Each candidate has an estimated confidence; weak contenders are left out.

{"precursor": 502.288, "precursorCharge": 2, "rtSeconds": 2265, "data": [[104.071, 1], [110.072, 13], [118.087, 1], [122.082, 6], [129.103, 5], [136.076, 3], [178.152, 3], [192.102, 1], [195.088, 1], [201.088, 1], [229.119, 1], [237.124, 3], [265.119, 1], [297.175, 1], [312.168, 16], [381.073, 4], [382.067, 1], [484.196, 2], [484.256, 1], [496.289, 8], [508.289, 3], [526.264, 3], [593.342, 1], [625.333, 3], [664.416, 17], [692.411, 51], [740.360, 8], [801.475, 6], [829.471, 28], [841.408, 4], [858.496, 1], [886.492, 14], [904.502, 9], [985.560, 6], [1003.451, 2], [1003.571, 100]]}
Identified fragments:
110.072: imm. H
118.087: y1
195.088: internal HG
297.175: b5^2
312.168: y3
496.289: b4
508.289: y5
593.342: b5
664.416: a6
692.411: b6
801.475: a7
829.471: b7
858.496: a8
886.492: b8
1003.571: p
Assignment: RLPEPVHGV
Reliability: firm, 99%
Mods: none
Molecular formula: C45H74N14O12
Calculated mass: 1002.5611 Da
Intensity explained: 79%
Bond coverage: 5 of 8
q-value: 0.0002
Probably co-isolated: YTDVSTRY/2 at m/z 502.74, with b2 265.119, y4 526.264, y5 625.333, y6 740.360, y7 841.408

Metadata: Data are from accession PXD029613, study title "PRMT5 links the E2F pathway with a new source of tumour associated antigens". Taxonomy: Homo sapiens. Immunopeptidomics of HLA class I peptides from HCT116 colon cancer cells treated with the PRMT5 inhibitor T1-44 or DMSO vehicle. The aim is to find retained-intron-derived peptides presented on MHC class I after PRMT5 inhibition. Recorded for this sample: strain: HCT116; material: colon cancer cells. The samples were not digested with a protease. The data come from Orbitrap Fusion Lumos.